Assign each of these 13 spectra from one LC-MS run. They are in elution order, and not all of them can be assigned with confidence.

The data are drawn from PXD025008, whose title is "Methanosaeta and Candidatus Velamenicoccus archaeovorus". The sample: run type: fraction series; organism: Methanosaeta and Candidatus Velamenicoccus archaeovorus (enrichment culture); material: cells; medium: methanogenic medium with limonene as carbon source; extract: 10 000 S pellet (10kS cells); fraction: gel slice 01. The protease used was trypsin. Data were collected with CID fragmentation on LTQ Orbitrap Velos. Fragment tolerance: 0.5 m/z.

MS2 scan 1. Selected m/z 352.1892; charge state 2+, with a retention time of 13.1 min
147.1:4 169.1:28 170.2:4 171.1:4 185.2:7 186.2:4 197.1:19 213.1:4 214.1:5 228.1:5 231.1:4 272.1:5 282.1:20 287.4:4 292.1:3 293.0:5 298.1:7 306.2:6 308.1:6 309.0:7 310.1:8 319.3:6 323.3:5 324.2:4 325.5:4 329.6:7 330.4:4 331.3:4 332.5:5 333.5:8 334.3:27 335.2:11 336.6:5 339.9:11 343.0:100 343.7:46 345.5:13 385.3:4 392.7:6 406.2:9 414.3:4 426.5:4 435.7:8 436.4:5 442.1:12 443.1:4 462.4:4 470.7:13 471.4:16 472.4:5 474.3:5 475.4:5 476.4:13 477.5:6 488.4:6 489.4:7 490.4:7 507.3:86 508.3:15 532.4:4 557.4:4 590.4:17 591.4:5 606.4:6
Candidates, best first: unknown

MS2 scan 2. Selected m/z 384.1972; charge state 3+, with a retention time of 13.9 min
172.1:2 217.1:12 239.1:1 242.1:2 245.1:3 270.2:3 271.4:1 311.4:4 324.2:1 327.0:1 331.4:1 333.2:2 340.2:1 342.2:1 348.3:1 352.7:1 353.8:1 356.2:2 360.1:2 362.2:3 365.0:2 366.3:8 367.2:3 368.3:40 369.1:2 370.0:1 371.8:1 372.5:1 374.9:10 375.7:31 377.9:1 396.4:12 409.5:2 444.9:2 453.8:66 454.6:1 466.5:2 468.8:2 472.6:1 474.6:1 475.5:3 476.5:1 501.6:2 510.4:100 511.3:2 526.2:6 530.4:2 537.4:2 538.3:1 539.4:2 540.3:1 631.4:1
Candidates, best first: {"MIDSGAKDVSK": 0.90}
Cleavages seen: 4 of 10
Order taken from the database: S4-D8, V9-K11
Marked peaks: 217.1 a2 or y2-NH3 | 245.1 b2 | 333.2 y3 | 360.1 b3 | 396.4 y8++ | 453.8 y9++ | 510.4 y10++

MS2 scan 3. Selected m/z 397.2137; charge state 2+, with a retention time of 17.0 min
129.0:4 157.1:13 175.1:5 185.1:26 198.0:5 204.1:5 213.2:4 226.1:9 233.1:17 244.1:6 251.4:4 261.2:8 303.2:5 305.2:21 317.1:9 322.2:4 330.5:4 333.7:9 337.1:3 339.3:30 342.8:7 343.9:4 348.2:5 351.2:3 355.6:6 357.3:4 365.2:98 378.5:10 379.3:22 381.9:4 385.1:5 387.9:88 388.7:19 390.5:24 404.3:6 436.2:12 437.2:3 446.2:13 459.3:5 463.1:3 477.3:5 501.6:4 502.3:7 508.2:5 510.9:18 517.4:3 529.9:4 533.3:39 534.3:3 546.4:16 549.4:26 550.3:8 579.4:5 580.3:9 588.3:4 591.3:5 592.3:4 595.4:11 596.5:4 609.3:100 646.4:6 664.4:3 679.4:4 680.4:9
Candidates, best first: {"LAYEAAR": 0.80}
Marked peaks: 157.1 y1-H2O or a2 | 175.1 y1 | 185.1 b2 | 305.2 y5++ | 317.1 y3 | 348.2 b3 | 387.9 precursor-H2O++ | 446.2 y4 | 459.3 b4-H2O | 477.3 b4 | 609.3 y5 | 680.4 y6

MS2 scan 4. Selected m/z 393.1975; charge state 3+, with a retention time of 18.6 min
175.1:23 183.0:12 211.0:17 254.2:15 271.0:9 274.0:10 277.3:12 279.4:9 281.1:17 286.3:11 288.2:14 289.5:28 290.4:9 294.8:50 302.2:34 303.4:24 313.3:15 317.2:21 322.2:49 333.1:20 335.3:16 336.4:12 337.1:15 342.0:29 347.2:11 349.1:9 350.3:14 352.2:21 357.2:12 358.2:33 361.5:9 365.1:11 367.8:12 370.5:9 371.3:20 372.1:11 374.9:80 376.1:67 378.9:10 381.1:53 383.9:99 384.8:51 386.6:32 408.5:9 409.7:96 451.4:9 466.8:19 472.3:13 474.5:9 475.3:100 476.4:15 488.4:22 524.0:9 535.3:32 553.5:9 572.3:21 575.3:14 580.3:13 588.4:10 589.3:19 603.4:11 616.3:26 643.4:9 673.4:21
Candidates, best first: {"MARFPEAEAR": 0.90}
Cleavages seen: 4 of 9
Order taken from the database: A2-P5, E6-A7, A9-R10
Marked peaks: 175.1 y1 or a2 | 288.2 y5++ | 302.2 b5++ | 374.9 y3 | 466.8 b8++ | 488.4 y8++ or b4-H2O | 524.0 y9++ | 575.3 y5 | 603.4 b5

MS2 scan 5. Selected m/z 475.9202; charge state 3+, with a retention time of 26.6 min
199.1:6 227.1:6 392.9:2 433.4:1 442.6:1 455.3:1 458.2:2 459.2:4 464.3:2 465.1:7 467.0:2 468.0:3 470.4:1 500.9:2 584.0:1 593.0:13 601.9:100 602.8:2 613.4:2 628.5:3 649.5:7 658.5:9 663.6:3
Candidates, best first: none found

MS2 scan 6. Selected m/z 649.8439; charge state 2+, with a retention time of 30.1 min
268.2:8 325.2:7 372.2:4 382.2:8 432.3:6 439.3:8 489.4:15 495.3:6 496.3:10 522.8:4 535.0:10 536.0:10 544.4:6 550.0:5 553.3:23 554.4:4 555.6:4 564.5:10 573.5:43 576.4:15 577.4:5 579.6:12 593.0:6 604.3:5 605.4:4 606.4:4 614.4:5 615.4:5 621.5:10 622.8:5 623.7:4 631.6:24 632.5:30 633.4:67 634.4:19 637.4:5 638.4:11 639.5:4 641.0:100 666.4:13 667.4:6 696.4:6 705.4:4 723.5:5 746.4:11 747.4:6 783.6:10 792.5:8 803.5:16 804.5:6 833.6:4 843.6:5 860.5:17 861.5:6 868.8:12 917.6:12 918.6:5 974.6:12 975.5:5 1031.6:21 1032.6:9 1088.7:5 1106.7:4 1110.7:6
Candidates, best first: not identified

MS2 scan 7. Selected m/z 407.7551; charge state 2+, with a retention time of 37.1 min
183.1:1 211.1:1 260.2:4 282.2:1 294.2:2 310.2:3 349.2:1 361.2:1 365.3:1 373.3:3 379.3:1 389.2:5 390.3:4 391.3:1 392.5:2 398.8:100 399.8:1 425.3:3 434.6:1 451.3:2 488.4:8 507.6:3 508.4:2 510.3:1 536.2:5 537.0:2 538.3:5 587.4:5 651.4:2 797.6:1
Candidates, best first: {"QVVDILK": 0.85}
Cleavages seen: 4 of 6
Order taken from the database: Q1-V2, L6-K7
Marked peaks: 260.2 y2 | 310.2 b3-NH3 | 373.3 y3 | 398.8 precursor-H2O++ | 425.3 b4-NH3 | 488.4 y4 | 538.3 b5-NH3 | 587.4 y5 | 651.4 b6-NH3

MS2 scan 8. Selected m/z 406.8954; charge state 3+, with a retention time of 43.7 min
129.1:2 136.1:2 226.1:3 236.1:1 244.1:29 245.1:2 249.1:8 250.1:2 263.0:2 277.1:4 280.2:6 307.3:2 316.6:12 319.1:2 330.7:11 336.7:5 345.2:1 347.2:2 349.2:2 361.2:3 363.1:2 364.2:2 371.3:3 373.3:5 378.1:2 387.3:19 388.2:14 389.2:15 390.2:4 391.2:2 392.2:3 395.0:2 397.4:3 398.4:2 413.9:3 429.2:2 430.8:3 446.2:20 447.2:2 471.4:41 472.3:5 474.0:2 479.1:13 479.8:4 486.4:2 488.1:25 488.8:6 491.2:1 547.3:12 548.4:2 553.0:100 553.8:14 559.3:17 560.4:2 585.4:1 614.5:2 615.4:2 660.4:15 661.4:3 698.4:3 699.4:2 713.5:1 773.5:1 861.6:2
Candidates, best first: {"DFKGVLLSDPK": 0.98}
Cleavages seen: 6 of 10
Order taken from the database: D1-F2, K3-V5, P10-K11
Marked peaks: 226.1 y2-H2O | 244.1 y2 | 263.0 b2 | 280.2 y5++ | 330.7 b6++ | 336.7 y6++ | 387.3 b7++ | 429.2 y4-NH3 | 430.8 b8++ | 446.2 y4 | 447.2 y4 iso1 | 479.1 y9++ or b9-H2O++ | 488.1 b9++ | 547.3 b5 | 548.4 b5 iso1 | 559.3 y5 | 560.4 y5 iso1 | 660.4 b6 | 661.4 b6 iso1 | 773.5 b7

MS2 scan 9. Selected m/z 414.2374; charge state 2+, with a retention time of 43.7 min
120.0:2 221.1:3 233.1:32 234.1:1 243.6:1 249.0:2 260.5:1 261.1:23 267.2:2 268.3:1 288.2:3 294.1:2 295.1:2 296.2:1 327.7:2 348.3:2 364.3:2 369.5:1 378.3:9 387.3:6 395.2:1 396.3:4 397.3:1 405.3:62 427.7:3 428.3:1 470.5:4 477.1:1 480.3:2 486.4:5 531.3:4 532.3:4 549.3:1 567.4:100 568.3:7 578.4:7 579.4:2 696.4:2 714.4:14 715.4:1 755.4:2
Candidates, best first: {"LFSSVFK": 0.65}
Marked peaks: 120.0 imm. F | 233.1 a2 | 261.1 b2 | 405.3 precursor-H2O++ | 480.3 y4 | 567.4 y5 | 568.3 y5 iso1 | 714.4 y6 | 715.4 y6 iso1

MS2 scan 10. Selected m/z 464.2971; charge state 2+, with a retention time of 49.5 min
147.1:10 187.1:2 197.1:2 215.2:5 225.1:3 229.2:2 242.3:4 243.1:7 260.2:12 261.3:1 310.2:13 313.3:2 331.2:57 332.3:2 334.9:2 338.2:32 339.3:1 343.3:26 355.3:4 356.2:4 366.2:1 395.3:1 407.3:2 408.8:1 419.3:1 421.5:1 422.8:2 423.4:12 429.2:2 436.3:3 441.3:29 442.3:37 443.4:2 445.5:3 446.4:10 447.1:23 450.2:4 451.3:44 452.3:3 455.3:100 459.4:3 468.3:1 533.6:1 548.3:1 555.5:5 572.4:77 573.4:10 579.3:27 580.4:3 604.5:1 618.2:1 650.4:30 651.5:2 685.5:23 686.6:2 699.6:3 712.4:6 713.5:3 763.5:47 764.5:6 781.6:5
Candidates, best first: {"ELILQALK": 0.95}
Cleavages seen: 6 of 7
Order taken from the database: E1-L2
Marked peaks: 147.1 y1 | 215.2 a2 | 225.1 b2-H2O | 242.3 y2-H2O | 243.1 b2 | 260.2 y2 | 313.3 y3-H2O | 331.2 y3 | 338.2 b3-H2O | 343.3 y6++ | 356.2 b3 | 441.3 a4 or y4-H2O | 442.3 y4-NH3 | 443.4 y4-NH3 iso1 | 451.3 b4-H2O | 452.3 b4-H2O iso1 | 455.3 precursor-H2O++ | 459.4 y4 | 572.4 y5 | 573.4 y5 iso1 | 579.3 b5-H2O | 650.4 b6-H2O | 651.5 b6-H2O iso1 | 685.5 y6 | 686.6 y6 iso1 | 763.5 b7-H2O

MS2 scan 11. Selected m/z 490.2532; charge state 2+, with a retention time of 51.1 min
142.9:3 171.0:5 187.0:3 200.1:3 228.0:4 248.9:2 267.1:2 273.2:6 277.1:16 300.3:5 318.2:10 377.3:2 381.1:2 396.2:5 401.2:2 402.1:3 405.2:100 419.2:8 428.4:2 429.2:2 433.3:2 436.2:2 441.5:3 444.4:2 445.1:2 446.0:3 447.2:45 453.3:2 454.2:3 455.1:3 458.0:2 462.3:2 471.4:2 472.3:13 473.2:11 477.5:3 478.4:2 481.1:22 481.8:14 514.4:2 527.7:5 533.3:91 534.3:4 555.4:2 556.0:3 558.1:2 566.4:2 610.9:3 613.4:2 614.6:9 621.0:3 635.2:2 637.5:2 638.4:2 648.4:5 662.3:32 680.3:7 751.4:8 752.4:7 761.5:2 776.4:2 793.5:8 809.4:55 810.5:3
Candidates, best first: {"GIFEPFNR": 0.80}
Marked peaks: 171.0 b2 | 300.3 b3-H2O | 318.2 b3 | 405.2 y6++ | 419.2 y3-NH3 or a4 | 436.2 y3 | 447.2 b4 | 481.1 precursor-H2O++ | 533.3 y4 | 534.3 y4 iso1 | 662.3 y5 | 809.4 y6 | 810.5 y6 iso1

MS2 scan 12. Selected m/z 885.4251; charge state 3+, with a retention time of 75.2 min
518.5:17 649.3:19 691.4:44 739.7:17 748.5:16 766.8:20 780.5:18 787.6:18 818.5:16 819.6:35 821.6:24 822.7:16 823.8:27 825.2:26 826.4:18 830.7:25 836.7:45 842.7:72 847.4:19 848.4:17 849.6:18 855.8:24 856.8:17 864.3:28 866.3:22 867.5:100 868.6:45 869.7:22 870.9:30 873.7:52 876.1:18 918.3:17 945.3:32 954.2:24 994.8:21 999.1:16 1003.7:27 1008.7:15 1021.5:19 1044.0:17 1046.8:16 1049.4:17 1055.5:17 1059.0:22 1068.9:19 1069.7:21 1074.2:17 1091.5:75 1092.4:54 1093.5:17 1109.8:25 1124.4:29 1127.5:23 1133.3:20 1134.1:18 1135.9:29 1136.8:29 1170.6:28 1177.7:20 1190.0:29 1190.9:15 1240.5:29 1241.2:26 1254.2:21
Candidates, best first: {"DGESTSMENLLSLTAGQTAVMEITR": 0.80}
Marked peaks: 649.3 y5 | 739.7 y14++ or b14++ | 748.5 y6 | 819.6 y7 | 918.3 b18++ | 954.2 b19++ | 1003.7 b20++ | 1068.9 b21++ | 1190.0 b23++ | 1240.5 b24++

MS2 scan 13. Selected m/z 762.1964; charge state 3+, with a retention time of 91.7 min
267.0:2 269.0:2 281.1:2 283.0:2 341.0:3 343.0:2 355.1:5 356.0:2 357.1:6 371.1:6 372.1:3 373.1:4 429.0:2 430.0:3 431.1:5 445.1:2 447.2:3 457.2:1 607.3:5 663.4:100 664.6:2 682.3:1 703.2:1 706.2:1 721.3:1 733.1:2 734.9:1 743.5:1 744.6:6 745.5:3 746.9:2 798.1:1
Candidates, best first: unidentified